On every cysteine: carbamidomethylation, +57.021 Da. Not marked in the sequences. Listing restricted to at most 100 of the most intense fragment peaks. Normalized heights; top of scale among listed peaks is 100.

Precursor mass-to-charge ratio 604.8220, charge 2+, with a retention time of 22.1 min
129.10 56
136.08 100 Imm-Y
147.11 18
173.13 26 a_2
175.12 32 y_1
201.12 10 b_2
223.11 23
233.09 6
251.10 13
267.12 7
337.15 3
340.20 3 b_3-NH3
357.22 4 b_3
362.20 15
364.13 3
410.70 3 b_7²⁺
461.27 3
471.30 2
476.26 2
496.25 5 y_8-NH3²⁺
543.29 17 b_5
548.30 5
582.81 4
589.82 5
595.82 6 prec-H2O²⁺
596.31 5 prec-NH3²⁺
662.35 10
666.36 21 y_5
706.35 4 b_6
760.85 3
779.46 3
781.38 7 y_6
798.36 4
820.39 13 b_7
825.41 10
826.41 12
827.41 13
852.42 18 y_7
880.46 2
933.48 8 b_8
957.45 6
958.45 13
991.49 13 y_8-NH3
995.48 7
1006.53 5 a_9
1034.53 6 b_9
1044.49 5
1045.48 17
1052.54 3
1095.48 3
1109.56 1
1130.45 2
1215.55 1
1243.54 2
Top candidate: SLRADYNLTR
Probability correct: 0.99
Elemental formula: C51H85N17O17 | Theoretical neutral mass: 1207.6309 Da | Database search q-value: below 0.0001 | Species: Homo sapiens | Measured neutral mass: 1207.629 Da | Order not shown by the fragments: S1-L2

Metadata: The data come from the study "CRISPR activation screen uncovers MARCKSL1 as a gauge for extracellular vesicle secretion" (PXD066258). The analysed material came from Homo sapiens. Proteolytic enzyme: trypsin. The technique used to fragment the peptides was HCD.